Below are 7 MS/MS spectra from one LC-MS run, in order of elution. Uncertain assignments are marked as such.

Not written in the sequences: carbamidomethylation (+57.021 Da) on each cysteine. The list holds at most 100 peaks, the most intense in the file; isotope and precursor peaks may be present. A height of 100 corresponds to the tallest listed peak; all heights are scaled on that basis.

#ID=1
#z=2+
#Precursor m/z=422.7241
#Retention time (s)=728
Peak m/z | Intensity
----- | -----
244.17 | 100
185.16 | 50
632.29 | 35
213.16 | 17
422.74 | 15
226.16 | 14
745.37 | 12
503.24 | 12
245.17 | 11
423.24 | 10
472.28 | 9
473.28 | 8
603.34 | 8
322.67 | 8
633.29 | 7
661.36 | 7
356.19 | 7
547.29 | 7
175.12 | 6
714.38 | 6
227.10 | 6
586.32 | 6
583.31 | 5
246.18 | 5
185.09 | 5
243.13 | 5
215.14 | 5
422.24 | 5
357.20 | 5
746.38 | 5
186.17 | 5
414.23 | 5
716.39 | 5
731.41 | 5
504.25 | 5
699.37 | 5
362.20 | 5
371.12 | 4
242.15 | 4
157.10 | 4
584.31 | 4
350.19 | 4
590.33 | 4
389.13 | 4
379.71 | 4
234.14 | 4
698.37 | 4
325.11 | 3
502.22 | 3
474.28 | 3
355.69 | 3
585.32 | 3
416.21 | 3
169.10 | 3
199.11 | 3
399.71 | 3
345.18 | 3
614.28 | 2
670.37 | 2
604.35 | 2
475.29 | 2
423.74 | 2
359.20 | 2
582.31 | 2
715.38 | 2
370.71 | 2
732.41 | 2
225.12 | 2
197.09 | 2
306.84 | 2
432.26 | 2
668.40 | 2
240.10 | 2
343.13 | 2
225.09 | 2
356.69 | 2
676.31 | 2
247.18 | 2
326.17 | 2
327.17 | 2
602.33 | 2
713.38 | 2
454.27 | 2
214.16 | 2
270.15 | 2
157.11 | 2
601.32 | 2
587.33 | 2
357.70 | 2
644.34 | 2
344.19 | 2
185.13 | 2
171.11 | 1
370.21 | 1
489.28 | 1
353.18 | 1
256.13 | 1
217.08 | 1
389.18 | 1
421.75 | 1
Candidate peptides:
* VLESGDPK | 0.99
Modifications: none
Bond coverage: 5 of 7
Assignments: 185.16 = a2+, 186.17 = a2+ 13C, 213.16 = b2+, 214.16 = b2+ 13C, 215.14 = internal-LE-CO, 217.08 = internal-ES, 225.12 = internal-LE-H2O, 226.16 = y2-H2O+, 243.13 = internal-LE, 244.17 = y2+, 245.17 = y2+ 13C, 389.13 = internal-ESGD, 416.21 = y4+, 503.24 = y5+, 504.25 = y5+ 13C, 614.28 = y6-H2O+, 632.29 = y6+, 633.29 = y6+ 13C, 745.37 = y7+, 746.38 = y7+ 13C

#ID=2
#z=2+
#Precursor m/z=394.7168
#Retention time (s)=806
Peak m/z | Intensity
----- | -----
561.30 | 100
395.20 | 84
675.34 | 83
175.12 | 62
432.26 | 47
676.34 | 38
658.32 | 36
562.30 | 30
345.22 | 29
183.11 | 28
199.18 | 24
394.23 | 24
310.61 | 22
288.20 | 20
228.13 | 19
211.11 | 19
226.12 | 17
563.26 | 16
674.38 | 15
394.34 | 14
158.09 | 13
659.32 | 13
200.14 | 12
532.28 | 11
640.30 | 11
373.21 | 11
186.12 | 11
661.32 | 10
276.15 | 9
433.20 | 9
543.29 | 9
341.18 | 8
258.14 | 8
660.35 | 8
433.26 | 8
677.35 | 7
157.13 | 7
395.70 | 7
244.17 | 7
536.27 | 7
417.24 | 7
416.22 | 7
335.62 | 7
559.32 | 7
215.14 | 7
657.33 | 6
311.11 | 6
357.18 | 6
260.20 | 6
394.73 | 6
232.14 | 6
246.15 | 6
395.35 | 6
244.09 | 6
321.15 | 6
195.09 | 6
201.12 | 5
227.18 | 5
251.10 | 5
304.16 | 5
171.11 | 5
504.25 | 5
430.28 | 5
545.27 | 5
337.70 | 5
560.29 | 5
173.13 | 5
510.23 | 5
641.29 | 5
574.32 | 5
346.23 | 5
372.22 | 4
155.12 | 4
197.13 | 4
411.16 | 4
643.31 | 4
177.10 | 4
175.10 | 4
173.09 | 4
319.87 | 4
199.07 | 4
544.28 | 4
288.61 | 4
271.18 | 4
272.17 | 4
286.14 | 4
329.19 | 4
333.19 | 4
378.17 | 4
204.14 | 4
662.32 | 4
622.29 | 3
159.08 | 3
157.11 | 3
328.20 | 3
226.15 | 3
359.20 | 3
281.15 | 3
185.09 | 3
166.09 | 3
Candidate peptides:
* LNESGIR | 0.99
Modifications: none
Bond coverage: 6 of 6
Assignments: 157.11 = y1-H2O+, 158.09 = y1-NH3+, 171.11 = internal-GI, 175.12 = y1+, 200.14 = a2+, 211.11 = b2-NH3+, 228.13 = b2+, 244.09 = internal-NE, 258.14 = internal-SGI, 271.18 = y2-NH3+, 281.15 = y5++, 288.20 = y2+, 328.20 = y3-NH3+, 345.22 = y3+, 346.23 = y3+ 13C, 432.26 = y4+, 433.26 = y4+ 13C, 543.29 = y5-H2O+, 561.30 = y5+, 562.30 = y5+ 13C, 657.33 = y6-H2O+, 658.32 = y6-NH3+, 659.32 = y6-NH3+ 13C, 675.34 = y6+, 676.34 = y6+ 13C, 677.35 = y6+ 13C2

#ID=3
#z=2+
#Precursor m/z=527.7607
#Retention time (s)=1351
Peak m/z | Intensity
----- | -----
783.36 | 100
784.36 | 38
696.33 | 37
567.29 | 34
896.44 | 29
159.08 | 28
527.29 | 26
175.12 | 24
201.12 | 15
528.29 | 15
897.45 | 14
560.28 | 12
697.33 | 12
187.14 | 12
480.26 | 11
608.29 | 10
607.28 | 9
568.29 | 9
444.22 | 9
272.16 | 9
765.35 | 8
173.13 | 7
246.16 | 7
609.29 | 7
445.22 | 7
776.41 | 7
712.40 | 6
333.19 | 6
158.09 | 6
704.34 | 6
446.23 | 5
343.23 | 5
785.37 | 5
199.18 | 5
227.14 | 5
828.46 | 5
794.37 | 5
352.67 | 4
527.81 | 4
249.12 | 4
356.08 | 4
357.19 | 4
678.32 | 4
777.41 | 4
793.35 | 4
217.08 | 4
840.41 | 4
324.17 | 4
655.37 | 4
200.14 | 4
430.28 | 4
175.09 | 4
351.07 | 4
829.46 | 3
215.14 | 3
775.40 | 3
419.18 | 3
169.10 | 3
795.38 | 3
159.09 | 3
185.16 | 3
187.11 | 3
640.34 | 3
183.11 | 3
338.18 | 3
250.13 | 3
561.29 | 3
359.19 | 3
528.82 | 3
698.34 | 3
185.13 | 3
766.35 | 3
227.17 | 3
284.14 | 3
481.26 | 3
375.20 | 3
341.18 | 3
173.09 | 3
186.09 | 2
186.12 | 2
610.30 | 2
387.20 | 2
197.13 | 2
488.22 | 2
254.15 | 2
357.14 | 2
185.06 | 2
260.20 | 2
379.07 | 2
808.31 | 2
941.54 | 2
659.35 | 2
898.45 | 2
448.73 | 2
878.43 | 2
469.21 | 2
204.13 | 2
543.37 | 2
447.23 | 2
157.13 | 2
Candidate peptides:
* SALSESFSAR | 0.99
Modifications: none
Bond coverage: 8 of 9
Assignments: 157.13 = internal-AL-CO, 158.09 = y1-NH3+, 159.08 = b2+, 173.13 = internal-LS-CO, 175.12 = y1+, 183.11 = internal-LS-H2O, 185.13 = internal-AL, 201.12 = internal-LS, 217.08 = internal-SE, 246.16 = y2+, 254.15 = b3-H2O+, 272.16 = b3+, 333.19 = y3+, 341.18 = b4-H2O+, 359.19 = b4+, 448.73 = y8++, 480.26 = y4+, 481.26 = y4+ 13C, 567.29 = y5+, 568.29 = y5+ 13C, 678.32 = y6-H2O+, 696.33 = y6+, 697.33 = y6+ 13C, 765.35 = y7-H2O+, 783.36 = y7+, 784.36 = y7+ 13C, 785.37 = y7+ 13C2, 878.43 = y8-H2O+, 896.44 = y8+, 897.45 = y8+ 13C, 898.45 = y8+ 13C2
Apparently also in the isolation window: ILVDRDPVK (2+, m/z 527.82): 227.17 = b2+, 343.23 = y3+, 712.40 = b6+, 828.46 = y7+, 941.54 = y8+

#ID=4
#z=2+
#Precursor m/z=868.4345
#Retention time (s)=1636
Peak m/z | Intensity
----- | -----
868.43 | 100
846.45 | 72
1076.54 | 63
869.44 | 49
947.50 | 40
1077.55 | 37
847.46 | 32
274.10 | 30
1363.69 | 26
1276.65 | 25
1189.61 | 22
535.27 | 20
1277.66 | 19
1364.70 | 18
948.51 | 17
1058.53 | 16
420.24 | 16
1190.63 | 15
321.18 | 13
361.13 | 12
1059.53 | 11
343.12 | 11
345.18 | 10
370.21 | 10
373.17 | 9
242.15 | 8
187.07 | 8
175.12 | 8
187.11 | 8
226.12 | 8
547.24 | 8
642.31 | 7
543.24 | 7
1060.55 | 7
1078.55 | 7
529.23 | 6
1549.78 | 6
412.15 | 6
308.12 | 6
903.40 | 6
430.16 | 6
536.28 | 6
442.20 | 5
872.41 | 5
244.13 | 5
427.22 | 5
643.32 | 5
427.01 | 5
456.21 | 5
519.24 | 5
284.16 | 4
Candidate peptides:
* VSGESSLETPTIDVSSK | 0.50
* VSGESSIETPTIDVSSK | 0.50
Mass alone cannot separate the I and L versions.
Assignments, taking the likeliest candidate: 187.07 = internal-GE, 187.11 = b2+, 226.12 = b3-H2O+, 244.13 = b3+, 274.10 = internal-SGE, 321.18 = y3+, 345.18 = a4+, 361.13 = internal-SGES, 373.17 = b4+, 420.24 = y4+, 427.22 = internal-PTID, 442.20 = b5-H2O+, 519.24 = a6+, 529.23 = b6-H2O+, 535.27 = y5+, 536.28 = y5+ 13C, 547.24 = b6+, 642.31 = b7-H2O+, 643.32 = b7-H2O+ 13C, 846.45 = y8+, 847.46 = y8+ 13C, 868.43 = precursor++, 872.41 = b9-H2O+, 947.50 = y9+, 948.51 = y9+ 13C, 1058.53 = y10-H2O+, 1059.53 = y10-H2O+ 13C, 1076.54 = y10+, 1077.55 = y10+ 13C, 1078.55 = y10+ 13C2, 1189.61 = y11+, 1276.65 = y12+, 1277.66 = y12+ 13C, 1363.69 = y13+, 1364.70 = y13+ 13C

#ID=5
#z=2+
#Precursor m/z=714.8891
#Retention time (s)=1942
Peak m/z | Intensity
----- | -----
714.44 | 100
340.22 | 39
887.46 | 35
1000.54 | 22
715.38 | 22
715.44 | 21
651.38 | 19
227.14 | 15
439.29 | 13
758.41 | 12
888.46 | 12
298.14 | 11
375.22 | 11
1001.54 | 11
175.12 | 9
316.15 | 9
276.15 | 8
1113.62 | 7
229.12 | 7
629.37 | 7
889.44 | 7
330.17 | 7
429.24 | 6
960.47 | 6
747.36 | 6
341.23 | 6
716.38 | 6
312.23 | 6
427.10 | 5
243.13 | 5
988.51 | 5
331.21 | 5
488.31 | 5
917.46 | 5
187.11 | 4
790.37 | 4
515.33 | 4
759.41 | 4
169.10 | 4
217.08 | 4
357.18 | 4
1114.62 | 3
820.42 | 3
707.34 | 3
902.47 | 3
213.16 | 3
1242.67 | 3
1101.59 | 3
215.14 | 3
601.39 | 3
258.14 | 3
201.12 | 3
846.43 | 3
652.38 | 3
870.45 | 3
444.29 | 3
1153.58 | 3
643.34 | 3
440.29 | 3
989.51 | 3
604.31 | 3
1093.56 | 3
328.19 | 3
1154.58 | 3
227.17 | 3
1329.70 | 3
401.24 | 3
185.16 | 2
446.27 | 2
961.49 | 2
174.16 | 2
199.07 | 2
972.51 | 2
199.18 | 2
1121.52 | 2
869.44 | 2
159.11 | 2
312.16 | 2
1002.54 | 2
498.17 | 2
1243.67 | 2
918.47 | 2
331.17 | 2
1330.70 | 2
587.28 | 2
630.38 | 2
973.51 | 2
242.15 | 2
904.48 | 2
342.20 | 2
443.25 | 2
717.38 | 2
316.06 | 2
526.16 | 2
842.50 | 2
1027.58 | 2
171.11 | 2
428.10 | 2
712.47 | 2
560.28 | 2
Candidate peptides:
* VEVLAAVGEDGITR | 0.90
Modifications: none
Bond coverage: 9 of 13
Assignments: 175.12 = y1+, 201.12 = a2+, 229.12 = b2+, 328.19 = b3+, 446.27 = y4+, 747.36 = y7+, 846.43 = y8+, 917.46 = y9+, 918.47 = y9+ 13C, 988.51 = y10+, 989.51 = y10+ 13C, 1101.59 = y11+, 1329.70 = y13+, 1330.70 = y13+ 13C

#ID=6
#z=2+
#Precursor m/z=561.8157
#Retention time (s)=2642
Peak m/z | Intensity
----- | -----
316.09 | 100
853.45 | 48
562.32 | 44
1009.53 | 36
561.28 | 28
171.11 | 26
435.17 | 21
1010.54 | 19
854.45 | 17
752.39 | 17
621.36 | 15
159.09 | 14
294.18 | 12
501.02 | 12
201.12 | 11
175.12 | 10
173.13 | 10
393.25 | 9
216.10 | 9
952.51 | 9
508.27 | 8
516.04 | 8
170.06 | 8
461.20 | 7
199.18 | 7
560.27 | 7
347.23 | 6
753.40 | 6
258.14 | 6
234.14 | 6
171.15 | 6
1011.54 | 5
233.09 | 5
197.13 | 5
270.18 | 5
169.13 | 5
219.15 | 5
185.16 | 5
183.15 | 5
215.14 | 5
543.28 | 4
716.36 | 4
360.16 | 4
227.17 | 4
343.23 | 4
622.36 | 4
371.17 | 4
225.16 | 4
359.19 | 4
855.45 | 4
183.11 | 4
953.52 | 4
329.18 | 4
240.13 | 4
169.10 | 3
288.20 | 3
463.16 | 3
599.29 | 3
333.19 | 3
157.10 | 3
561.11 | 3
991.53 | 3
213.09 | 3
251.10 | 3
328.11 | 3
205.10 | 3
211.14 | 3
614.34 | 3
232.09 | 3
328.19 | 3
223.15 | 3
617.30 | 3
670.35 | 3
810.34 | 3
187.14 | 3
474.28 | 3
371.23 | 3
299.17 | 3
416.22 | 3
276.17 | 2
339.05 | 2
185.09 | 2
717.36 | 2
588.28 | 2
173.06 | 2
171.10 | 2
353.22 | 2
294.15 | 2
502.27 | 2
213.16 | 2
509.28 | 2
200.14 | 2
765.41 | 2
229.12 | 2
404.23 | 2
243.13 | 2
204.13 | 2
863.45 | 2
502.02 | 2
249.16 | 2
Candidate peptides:
* IGVTMLDVFK | 0.99
Modifications: none
Bond coverage: 8 of 9
Assignments: 171.11 = b2+, 240.13 = internal-GVT-H2O, 258.14 = internal-GVT, 270.18 = b3+, 276.17 = y2-H2O+, 294.18 = y2+, 343.23 = a4+, 353.22 = b4-H2O+, 360.16 = internal-MLD, 371.23 = b4+, 393.25 = y3+, 461.20 = internal-TMLD, 474.28 = a5+, 502.27 = b5+, 508.27 = y4+, 509.28 = y4+ 13C, 621.36 = y5+, 622.36 = y5+ 13C, 752.39 = y6+, 753.40 = y6+ 13C, 853.45 = y7+, 854.45 = y7+ 13C, 855.45 = y7+ 13C2, 952.51 = y8+, 953.52 = y8+ 13C, 991.53 = y9-H2O+, 1009.53 = y9+, 1010.54 = y9+ 13C, 1011.54 = y9+ 13C2

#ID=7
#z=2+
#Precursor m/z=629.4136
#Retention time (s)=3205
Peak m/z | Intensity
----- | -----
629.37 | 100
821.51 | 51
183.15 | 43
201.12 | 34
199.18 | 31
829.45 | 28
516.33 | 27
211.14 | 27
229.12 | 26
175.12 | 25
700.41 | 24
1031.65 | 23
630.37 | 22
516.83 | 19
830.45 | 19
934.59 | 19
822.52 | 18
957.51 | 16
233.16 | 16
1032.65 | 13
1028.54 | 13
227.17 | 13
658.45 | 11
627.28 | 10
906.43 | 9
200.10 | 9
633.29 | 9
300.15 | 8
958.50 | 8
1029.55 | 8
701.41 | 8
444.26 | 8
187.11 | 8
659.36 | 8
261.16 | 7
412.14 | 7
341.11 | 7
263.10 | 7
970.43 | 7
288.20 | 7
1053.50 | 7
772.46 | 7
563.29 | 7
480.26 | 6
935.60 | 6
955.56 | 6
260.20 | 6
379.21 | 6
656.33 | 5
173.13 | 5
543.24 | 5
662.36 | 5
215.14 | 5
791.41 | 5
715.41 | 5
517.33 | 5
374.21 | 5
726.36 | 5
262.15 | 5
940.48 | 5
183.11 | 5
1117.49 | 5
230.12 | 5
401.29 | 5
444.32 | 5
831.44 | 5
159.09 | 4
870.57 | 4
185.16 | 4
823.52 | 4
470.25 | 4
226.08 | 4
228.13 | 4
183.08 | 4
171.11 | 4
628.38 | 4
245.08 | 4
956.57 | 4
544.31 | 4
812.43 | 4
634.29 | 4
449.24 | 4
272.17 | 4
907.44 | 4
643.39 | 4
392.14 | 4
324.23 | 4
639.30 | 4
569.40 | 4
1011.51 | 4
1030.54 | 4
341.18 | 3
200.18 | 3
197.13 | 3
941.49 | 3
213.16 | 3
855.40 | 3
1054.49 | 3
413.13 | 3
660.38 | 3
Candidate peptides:
* LLPLYTLALLK | 0.99
Modifications: none
Bond coverage: 6 of 10
Assignments: 199.18 = a2+, 200.18 = a2+ 13C, 227.17 = b2+, 260.20 = y2+, 324.23 = b3+, 374.21 = internal-PLY, 444.32 = y4+, 449.24 = internal-YTLA, 516.33 = y9++, 516.83 = y9++ 13C, 517.33 = y9++ 13C2, 658.45 = y6+, 821.51 = y7+, 822.52 = y7+ 13C, 823.52 = y7+ 13C2, 934.59 = y8+, 935.60 = y8+ 13C, 1031.65 = y9+, 1032.65 = y9+ 13C

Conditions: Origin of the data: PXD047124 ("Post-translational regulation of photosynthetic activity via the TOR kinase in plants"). The origin of the sample is Nicotiana benthamiana. Recorded for this sample: material: leaf; treatment: biotin labelling; time: 30 min; extract: streptavidin enrichment of biotinylated proteins. The proteins underwent trypsin digestion. These are HCD spectra acquired on Q Exactive.